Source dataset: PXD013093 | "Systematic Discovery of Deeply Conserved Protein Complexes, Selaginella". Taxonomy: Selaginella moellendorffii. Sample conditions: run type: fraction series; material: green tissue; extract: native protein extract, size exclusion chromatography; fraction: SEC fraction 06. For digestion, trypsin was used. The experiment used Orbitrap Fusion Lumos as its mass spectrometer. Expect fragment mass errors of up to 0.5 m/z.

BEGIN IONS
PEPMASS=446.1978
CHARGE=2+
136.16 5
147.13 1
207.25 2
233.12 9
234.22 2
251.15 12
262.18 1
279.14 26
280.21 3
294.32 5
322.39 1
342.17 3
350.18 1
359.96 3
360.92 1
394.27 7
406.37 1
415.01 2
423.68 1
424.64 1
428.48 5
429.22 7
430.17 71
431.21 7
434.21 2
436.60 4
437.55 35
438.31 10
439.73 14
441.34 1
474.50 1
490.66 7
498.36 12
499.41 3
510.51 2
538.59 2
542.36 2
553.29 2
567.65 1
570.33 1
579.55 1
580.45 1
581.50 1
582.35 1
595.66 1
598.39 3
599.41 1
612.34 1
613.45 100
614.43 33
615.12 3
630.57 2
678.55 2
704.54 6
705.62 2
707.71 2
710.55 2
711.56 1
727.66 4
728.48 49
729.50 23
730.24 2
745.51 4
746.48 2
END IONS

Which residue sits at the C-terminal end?
K = lysine.

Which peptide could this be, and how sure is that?
YDDGFFK
Confidence in the match: secure
Also possible: none close

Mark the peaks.
y2	294.32
y4	498.36
y5	613.45
y6	728.48
b2	279.14
b3	394.27
b5	598.39
b6	745.51
a2	251.15
parent-H2O^2+	437.55
y4 13C	499.41
b5 13C	599.41
y5 13C	614.43
y6 13C	729.50
b6 13C	746.48

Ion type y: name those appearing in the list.
y2, y4, y5 and y6.

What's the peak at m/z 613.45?
m/z 613.45 is labelled y5, which refers to the last 5 residues (DGFFK), charge 1+.

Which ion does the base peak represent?
At m/z 613.45 the ion is y5, which denotes the last 5 residues (DGFFK), charge 1+.

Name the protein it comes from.
60S ribosomal protein L6 (SELMODRAFT_272281, D8TAJ3), residues 108 to 114; the same sequence is also encoded elsewhere (other genes: 1).